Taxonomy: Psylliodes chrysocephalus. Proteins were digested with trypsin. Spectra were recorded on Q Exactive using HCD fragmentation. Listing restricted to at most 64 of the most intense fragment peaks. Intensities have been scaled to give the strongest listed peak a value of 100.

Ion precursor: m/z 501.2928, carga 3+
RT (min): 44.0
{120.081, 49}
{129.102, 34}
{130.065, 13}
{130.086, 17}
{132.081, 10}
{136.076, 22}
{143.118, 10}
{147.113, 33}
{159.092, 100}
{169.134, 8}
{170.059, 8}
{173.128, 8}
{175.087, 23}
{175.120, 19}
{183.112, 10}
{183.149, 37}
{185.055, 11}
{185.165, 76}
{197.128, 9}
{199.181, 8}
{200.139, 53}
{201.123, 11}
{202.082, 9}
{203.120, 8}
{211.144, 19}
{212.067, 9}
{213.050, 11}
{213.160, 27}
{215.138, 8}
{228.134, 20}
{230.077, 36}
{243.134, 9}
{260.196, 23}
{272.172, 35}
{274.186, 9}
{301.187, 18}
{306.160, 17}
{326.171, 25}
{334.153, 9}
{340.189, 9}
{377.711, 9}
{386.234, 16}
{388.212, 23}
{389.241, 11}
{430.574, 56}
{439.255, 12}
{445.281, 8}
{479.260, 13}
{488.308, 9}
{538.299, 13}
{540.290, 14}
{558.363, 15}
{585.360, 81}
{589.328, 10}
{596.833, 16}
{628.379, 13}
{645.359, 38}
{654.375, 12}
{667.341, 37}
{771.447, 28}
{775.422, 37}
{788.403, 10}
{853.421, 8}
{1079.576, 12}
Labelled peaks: y1 147.113 | y4 479.260 | y9 1079.576 | y9 2+ 540.290 | y10 2+ 596.833 | y11 2+ 645.359 | y11 3+ 430.574 | b2 213.160 | y1-H2O 129.102 | y1-NH3 130.086 | a2 185.165 | int(PLE) 340.189 | int(VPLE) 439.255 | immonium F 120.081
Sequences that fit:
1. LVPLEETIKGFQK (90%)
Chemical formula: C70H116N16O20 | Error: +0.9 ppm | Explained intensity: 30% | Bonds covered: 5 of 12 | Protein match: ATP synthase subunit beta (PSYICH_LOCUS10510, A0A9P0GE64) | Measured neutral mass: 1500.857 Da | Order taken from the database: L1-V2, E5-K9, G10-Q12